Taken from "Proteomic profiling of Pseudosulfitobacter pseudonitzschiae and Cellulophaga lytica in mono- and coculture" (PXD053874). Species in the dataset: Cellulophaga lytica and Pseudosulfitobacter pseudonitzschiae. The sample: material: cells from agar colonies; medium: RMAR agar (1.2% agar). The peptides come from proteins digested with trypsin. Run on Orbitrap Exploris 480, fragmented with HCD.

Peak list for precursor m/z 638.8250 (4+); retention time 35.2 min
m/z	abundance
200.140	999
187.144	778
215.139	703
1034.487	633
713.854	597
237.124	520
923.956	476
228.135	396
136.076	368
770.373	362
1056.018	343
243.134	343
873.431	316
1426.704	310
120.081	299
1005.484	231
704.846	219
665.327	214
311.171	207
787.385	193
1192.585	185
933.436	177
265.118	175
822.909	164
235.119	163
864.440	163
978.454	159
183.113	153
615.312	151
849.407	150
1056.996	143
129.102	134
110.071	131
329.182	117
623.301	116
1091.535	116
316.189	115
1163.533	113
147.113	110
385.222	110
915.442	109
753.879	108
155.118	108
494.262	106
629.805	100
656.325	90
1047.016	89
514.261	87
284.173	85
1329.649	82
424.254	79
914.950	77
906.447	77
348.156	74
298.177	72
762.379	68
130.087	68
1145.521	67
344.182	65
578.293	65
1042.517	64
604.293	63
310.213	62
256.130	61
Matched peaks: {"imm(H)": 110.071, "imm(F)": 120.081, "y1-H2O": 129.102, "y1-NH3": 130.087, "imm(Y)": 136.076, "y1": 147.113, "internal LT-CO": 187.144, "a2": 200.140, "internal LT": 215.139, "b2": 228.135, "internal PH": 235.119, "internal TY-CO": 237.124, "internal IE": 243.134, "internal TY": 265.118, "y2": 284.173, "internal TIT-H2O": 298.177, "b3-H2O": 311.171, "internal TIT": 316.189, "b3": 329.182, "internal TIE": 344.182, "y3": 385.222, "b4-H2O": 424.254, "y4": 514.261, "internal PHTIE": 578.293, "y5": 615.312, "y11-H2O 2+": 656.325, "y11 2+": 665.327, "y12-H2O 2+": 704.846, "y12 2+": 713.854, "y6": 762.379, "y13 2+": 787.385, "y14 2+": 822.909, "y7": 849.407, "y15 2+": 873.431, "y16-H2O 2+": 914.950, "y16-NH3 2+": 915.442, "y16 2+": 923.956, "y8": 978.454, "y17 2+": 1005.484, "y18-H2O 2+": 1047.016, "y18 2+": 1056.018, "y9": 1091.535, "y10": 1192.585, "y11": 1329.649, "y12": 1426.704}
Match: NLTITYTTAFPHTIESFTETHK - 99%
Mods: none
Calculated monoisotopic mass: 2551.2595 Da
Mass error: +4.5 ppm
Share of listed intensity explained: 79%
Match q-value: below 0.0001
From protein: Maf-like protein (Celly_3153, F0RE15)
Protein positions: 249-270
Organism: Cellulophaga lytica
Observed mass: 2551.271 Da
Order not fixed by the main ion series: N1-L2